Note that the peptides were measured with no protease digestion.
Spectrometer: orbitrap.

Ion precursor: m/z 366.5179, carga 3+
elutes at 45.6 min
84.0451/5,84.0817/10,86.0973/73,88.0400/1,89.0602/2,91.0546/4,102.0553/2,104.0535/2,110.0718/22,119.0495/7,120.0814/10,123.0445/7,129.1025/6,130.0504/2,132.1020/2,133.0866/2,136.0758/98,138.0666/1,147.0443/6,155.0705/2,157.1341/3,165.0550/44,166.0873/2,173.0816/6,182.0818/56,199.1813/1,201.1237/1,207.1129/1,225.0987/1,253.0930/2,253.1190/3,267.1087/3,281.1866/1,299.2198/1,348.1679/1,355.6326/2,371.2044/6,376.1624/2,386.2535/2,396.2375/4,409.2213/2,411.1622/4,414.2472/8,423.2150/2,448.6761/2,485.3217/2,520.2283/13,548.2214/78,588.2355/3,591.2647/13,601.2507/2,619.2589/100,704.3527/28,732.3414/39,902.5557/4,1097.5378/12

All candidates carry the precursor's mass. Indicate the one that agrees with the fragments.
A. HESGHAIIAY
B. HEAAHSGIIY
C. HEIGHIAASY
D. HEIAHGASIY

Option A. The number of matched b and y ions is 8 for A, 2 for B, 2 for C and 2 for D.

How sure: 99%
Fragment matches: 84.0451 is imm. E-H2O | 86.0973 is imm. L/I | 102.0553 is imm. E | 110.0718 is imm. H | 136.0758 is imm. Y | 182.0818 is y1 | 253.1190 is y2 | 267.1087 is b2 | 411.1622 is b4 | 423.2150 is b8^2 | 520.2283 is a5 | 548.2214 is b5 | 591.2647 is a6 | 601.2507 is b6-H2O | 619.2589 is b6 | 732.3414 is b7 | 1097.5378 is precursor